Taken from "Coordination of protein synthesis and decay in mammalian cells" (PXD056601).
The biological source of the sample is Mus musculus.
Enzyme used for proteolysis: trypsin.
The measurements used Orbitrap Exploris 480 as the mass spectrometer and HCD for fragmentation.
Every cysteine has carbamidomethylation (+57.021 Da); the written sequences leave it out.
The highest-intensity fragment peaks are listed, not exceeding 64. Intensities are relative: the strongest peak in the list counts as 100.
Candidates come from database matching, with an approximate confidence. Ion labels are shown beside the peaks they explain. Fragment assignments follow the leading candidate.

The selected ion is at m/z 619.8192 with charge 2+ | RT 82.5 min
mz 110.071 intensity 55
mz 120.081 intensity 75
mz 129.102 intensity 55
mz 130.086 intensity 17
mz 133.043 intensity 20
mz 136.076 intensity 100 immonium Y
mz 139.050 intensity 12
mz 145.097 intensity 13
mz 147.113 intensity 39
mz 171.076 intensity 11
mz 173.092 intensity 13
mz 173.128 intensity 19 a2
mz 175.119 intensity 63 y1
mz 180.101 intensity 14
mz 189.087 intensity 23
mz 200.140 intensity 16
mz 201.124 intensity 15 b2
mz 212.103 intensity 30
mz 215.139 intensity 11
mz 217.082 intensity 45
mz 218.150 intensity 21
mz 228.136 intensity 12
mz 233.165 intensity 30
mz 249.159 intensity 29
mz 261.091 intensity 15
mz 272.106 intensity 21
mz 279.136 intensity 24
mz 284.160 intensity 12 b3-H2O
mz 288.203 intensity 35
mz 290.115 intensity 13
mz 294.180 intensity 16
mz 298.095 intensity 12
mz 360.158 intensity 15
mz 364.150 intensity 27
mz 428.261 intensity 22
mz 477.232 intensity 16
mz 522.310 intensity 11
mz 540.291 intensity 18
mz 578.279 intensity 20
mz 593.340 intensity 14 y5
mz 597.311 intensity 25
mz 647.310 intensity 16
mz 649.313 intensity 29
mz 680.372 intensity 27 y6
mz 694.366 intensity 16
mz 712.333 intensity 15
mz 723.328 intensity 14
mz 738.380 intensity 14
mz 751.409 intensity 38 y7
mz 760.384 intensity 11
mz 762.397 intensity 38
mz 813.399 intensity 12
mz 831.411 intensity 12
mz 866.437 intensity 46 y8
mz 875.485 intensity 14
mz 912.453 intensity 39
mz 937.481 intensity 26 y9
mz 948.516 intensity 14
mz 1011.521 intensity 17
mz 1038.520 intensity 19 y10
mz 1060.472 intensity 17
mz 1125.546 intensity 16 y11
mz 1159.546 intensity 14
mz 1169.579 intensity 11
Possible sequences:
  LSTADASAYLAR (99%)
Modifications: none
Chemical formula: C53H87N15O19
Mass error: -5.2 ppm
Matched intensity: 26%
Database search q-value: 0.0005
Neutral mass: 1237.624 Da